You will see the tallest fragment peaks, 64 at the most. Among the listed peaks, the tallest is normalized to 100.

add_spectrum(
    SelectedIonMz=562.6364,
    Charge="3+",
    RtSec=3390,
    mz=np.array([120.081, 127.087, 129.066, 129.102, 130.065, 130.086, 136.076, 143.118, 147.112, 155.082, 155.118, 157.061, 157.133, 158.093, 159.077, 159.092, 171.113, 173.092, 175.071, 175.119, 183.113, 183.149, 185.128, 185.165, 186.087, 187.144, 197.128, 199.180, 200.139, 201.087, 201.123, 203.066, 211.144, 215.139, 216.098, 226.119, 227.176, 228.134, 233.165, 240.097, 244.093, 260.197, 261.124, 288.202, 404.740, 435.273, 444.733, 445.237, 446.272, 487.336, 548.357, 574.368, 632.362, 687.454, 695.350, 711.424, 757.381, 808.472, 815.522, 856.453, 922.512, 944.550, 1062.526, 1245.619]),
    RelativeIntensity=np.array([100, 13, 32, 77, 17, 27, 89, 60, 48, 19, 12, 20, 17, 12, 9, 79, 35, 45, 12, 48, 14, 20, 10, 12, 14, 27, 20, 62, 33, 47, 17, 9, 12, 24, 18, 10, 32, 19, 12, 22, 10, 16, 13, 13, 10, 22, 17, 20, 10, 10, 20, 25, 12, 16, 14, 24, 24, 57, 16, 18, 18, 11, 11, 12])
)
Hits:
#1 EQWANLEQLSAIRK, high, 90%
PTMs: none | Monoisotopic mass: 1684.8897 Da | Precursor error: -1.4 ppm | Intensity explained: 22% | Backbone bonds with an ion: 6 of 13 | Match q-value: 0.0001 | Source protein: Spectrin beta chain, non-erythrocytic 1 (SPTBN1, Q01082) | Measured neutral mass: 1684.887 Da | Stretches of unproven order: E1-L6, A11-R13
Explained peaks:
147.112	y1
487.336	y4
574.368	y5
687.454	y6
815.522	y7
944.550	y8
129.102	y1-H2O
130.086	y1-NH3
200.139	y3-NH3²⁺
240.097	b2-H2O
159.092	W immonium

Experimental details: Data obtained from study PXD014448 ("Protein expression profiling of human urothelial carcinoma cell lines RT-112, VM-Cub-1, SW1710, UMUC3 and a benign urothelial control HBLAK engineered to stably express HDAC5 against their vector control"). This sample is of Homo sapiens origin. The digesting enzyme was trypsin. Acquisition: HCD on Q Exactive.